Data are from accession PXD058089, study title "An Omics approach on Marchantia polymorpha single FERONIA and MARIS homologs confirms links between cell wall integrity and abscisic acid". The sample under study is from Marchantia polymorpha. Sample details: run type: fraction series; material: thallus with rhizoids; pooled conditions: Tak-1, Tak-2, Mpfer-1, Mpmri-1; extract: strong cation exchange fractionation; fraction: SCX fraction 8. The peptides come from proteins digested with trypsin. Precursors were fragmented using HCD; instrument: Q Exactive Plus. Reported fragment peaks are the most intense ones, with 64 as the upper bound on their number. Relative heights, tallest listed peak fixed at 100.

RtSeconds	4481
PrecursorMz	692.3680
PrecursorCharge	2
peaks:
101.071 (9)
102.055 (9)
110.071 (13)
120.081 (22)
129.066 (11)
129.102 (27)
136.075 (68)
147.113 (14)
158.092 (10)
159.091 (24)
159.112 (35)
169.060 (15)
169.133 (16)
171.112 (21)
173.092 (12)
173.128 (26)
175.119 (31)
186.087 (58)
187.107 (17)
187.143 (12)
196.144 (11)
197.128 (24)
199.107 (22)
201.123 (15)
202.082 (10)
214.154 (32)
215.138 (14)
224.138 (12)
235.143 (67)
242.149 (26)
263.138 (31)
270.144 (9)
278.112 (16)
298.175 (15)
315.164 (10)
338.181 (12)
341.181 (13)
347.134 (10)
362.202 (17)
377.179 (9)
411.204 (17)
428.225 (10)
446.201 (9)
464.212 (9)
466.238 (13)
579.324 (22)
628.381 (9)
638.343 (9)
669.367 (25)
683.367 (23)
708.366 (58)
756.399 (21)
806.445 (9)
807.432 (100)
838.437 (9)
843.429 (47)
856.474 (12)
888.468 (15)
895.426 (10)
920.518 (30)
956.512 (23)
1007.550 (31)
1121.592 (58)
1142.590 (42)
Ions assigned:
175.119  y1 +R
338.181  y2 +Y
466.238  y3 +Q
579.324  y4 +L
708.366  y5 +E
807.432  y6 +V
920.518  y7 +L
1007.550  y8 +S
1121.592  y9 +N
263.138  b2 +VY
377.179  b3 +N
464.212  b4 +S
158.092  y1-NH3
446.201  b4-H2O
235.143  a2
173.128  int SL-CO
201.123  int SL
202.082  int NS
214.154  int LQ-CO
242.149  int LQ
278.112  int YN
315.164  int NSL
101.071  imm(Q)
102.055  imm(E)
136.075  imm(Y)
Top candidate: VYNSLVELQYR (confidence 0.99)
Chemical formula: C63H98N16O19; Calculated monoisotopic mass: 1382.7194 Da; Mass error: +1.5 ppm; Explained intensity: 50%; Bonds covered: 9 of 10; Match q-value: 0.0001; Protein match: Uncharacterized protein (AXG93_509s1020, A0A679DY22); Position in protein: 76-86; Measured neutral mass: 1382.721 Da; Order taken from the database: V1-Y2